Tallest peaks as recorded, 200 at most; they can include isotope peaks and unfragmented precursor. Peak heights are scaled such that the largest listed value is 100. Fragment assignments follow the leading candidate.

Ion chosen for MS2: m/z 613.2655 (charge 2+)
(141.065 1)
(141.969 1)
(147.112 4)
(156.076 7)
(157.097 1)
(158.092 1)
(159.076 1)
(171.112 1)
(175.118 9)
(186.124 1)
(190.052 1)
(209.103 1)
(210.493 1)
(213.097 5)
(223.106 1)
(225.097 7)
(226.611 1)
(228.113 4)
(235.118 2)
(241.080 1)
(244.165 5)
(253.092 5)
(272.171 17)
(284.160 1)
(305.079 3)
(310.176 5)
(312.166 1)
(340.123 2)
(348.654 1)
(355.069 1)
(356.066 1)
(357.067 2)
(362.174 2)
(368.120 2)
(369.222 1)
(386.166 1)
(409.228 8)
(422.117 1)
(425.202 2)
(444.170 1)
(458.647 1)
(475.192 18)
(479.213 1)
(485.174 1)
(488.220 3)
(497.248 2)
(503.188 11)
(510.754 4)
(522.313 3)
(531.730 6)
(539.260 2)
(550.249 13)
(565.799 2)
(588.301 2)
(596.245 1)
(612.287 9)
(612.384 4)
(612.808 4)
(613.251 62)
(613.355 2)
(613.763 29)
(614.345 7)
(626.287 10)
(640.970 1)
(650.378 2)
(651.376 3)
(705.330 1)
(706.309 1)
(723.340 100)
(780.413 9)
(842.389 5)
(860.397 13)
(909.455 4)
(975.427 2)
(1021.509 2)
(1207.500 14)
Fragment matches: 175.118 [y1] | 539.260 [y5] | 626.287 [y6] | 723.340 [y7] | 362.174 [y7^2] | 860.397 [y8] | 975.427 [y9] | 488.220 [y9^2] | 531.730 [y10^2] | 503.188 [b4] | 158.092 [y1-NH3] | 705.330 [y7-H2O] | 706.309 [y7-NH3] | 842.389 [y8-H2O] | 479.213 [y9-H2O^2] | 485.174 [b4-H2O] | 223.106 [a2] | 475.192 [a4] | 225.097 [internal-DH-CO] | 235.118 [internal-HP] | 253.092 [internal-DH] | 340.123 [internal-SDH] | 386.166 [internal-PSGGS]
Candidate peptides:
  YSDHPSGGSYR 99%
Formula: C52H72N16O19
Calculated monoisotopic mass: 1224.5160 Da
Share of listed intensity explained: 44%

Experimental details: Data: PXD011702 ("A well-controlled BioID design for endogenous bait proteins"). The sample was taken from Homo sapiens. Recorded for this sample: strain: HCT116; material: cells; treatment: doxorubicin and biotin; dose: doxorubicin 1 µM; biotin 50 µM; time: 24 h; medium: McCoy's 5A with dialyzed FBS; extract: streptavidin enrichment of biotinylated proteins. Digestion: trypsin. Note that the instrument was Q Exactive. The peak lists were processed by MaxQuant, which moves fragments of known charge to their 1+ m/z.